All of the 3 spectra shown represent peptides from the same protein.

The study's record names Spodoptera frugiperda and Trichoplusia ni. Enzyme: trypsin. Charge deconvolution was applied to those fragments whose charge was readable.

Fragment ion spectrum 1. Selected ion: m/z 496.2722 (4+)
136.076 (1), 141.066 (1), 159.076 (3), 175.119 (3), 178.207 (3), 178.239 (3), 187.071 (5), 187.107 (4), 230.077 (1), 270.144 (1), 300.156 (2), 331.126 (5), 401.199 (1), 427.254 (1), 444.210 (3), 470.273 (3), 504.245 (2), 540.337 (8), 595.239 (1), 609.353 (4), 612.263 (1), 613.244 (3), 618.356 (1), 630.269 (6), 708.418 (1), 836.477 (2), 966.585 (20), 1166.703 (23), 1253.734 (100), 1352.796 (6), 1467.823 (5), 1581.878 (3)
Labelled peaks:
- 175.119: y1
- 470.273: y4
- 427.254: y7^2+
- 966.585: y8
- 540.337: y9^2+
- 1166.703: y10
- 1253.734: y11
- 1352.796: y12
- 1467.823: y13
- 1581.878: y14
- 187.071: b2
- 300.156: b3
- 401.199: b4
- 630.269: b6
- 609.353: y5-NH3
- 708.418: y6-NH3
- 836.477: y7-NH3
- 612.263: b6-H2O
- 613.244: b6-NH3
- 159.076: a2
- 187.107: VS internal
- 230.077: ND internal
- 331.126: TND internal
- 444.210: LTND internal
Peptide call: GELTNDVSSLLQVRPPTR
Assignment confidence: confident

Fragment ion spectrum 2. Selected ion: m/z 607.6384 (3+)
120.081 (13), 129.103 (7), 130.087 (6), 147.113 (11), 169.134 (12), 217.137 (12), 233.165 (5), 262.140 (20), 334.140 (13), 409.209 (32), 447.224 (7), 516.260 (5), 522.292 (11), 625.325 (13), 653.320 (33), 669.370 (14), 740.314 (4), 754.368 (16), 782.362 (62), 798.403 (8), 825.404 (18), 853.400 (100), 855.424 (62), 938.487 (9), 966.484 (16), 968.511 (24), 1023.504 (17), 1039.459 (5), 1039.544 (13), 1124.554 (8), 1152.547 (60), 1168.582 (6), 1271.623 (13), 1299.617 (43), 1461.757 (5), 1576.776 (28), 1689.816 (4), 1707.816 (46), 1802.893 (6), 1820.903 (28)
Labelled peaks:
- 147.113: y1
- 262.140: y2
- 409.209: y3
- 522.292: y4
- 798.403: y6
- 855.424: y7
- 968.511: y8
- 1039.544: y9
- 1168.582: y10
- 1461.757: y12
- 1576.776: y13
- 1707.816: y14
- 516.260: b4
- 653.320: b5
- 782.362: b6
- 853.400: b7
- 966.484: b8
- 1023.504: b9
- 1152.547: b10
- 1299.617: b11
- 129.103: y1-H2O
- 130.087: y1-NH3
- 1689.816: y14-H2O
- 217.137: a2
- 625.325: a5
- 754.368: a6
- 825.404: a7
- 938.487: a8
- 1124.554: a10
- 1271.623: a11
- 1820.903: prec
- 334.140: GEF internal
- 447.224: LGEF internal
- 120.081: immonium F
Peptide call: LMDRHEALGEFIFDK
Assignment confidence: confident

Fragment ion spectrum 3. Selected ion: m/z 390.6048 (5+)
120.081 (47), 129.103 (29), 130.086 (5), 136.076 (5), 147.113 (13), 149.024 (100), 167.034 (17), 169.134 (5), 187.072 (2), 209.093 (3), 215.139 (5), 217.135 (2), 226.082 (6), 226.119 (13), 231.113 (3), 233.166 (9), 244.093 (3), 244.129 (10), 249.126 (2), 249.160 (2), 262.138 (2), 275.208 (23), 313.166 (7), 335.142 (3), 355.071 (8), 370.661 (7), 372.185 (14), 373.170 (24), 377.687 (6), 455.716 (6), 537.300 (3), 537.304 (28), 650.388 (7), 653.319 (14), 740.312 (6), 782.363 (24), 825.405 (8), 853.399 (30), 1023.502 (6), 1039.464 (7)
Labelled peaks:
- 147.113: y1
- 275.208: y2
- 537.304: y4
- 650.388: y5
- 653.319: b5
- 782.363: b6
- 853.399: b7
- 1023.502: b9
- 129.103: y1-H2O
- 130.086: y1-NH3
- 217.135: a2
- 825.405: a7
- 120.081: immonium F
Peptide call: LMDRHEALGEFIFDKK
Assignment confidence: confident

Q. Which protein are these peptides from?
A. Ferritin heavy chain (Fer1HCH, A0A7E5WTY7, Trichoplusia ni).

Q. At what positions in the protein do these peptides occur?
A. GELTNDVSSLLQVRPPTR (102-119), LMDRHEALGEFIFDK (190-204), LMDRHEALGEFIFDKK (190-205).

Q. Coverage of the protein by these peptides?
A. 34 out of 211 residues (16%).